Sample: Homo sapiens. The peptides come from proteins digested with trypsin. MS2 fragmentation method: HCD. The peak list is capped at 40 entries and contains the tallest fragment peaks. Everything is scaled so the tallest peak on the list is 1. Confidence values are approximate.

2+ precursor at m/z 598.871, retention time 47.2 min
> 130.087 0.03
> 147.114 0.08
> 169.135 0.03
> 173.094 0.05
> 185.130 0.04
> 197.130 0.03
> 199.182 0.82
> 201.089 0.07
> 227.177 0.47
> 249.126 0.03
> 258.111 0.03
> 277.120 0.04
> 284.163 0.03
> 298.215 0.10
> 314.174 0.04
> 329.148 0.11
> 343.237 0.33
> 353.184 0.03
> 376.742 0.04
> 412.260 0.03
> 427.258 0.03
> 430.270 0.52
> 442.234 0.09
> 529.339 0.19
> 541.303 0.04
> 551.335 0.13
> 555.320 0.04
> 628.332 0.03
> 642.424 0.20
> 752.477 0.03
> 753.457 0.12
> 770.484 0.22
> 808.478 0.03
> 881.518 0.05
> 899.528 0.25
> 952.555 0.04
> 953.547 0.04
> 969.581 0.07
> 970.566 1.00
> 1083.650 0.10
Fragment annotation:
y1	147.114
y3	343.237
y4	430.270
y5	529.339
y6	642.424
y7	770.484
y8	899.528
y9	970.566
y10	1083.650
b2	227.177
b3	298.215
b4	427.258
b5	555.320
y1-NH3	130.087
y4-H2O	412.260
y7-H2O	752.477
y7-NH3	753.457
y7-H2O^2	376.742
y8-H2O	881.518
y9-H2O	952.555
y9-NH3	953.547
a2	199.182
internal-PV-CO	169.135
internal-AQ(deam)-CO	173.094
internal-LA	185.130
internal-PV	197.130
internal-AQ(deam)	201.089
internal-Q(deam)Q	258.111
internal-VSP	284.163
internal-LAQ(deam)	314.174
internal-AQ(deam)Q	329.148
internal-LAQ(deam)Q	442.234
Sequence: LLAQ(deam)QLVSPVK, high
Molecular formula: C55H97N13O16
Calculated monoisotopic mass: 1195.7176 Da
Protein: Malonyl-CoA-acyl carrier protein transacylase, mitochondrial (MCAT, Q8IVS2)
Protein positions: 315-325
Protein's organism: Homo sapiens